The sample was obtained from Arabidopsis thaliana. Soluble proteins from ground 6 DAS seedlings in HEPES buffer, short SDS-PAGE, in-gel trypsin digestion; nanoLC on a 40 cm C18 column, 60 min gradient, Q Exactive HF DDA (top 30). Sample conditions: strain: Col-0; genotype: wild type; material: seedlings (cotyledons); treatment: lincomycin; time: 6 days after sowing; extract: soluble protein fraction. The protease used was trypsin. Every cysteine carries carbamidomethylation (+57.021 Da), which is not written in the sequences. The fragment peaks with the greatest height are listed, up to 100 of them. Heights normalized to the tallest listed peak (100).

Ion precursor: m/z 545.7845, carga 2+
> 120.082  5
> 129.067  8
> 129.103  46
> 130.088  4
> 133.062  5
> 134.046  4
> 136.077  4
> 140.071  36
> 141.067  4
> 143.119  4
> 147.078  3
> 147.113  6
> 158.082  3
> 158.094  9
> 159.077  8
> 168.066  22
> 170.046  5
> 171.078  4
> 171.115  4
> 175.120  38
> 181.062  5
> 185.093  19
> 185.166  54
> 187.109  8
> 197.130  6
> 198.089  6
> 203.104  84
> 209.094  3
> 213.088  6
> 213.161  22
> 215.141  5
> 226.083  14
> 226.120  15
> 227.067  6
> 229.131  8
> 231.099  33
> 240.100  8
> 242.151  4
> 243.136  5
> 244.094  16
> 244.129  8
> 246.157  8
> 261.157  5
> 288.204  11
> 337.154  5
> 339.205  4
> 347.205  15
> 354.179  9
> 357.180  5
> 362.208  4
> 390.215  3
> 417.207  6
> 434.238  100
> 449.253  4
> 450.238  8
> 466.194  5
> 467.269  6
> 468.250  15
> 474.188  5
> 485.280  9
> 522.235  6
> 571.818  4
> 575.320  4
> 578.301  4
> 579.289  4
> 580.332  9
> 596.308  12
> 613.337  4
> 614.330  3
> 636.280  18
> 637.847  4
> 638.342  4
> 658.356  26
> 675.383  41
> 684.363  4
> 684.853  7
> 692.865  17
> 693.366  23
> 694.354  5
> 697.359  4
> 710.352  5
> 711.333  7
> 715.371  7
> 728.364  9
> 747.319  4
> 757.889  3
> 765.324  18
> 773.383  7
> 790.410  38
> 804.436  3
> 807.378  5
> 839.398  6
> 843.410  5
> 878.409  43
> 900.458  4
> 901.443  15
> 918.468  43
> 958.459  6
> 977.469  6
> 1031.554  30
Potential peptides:
- LVLENCTNK (firm)
Mods: only the fixed ones; Elemental formula: C45H79N13O16S; Monoisotopic mass: 1089.5488 Da; Share of listed intensity explained: 20%; Observed mass: 1089.554 Da; Stretches of unproven order: none
Interpreted peaks: y1-H2O = 129.103, y1-NH3 = 130.088, y1 = 147.113, a2 = 185.166, b2 = 213.161, y2-NH3 = 244.129, y2 = 261.157, y3 = 362.208, y4 = 522.235, y5 = 636.280, y6-H2O = 747.319, y6 = 765.324, y7 = 878.409, y8 = 977.469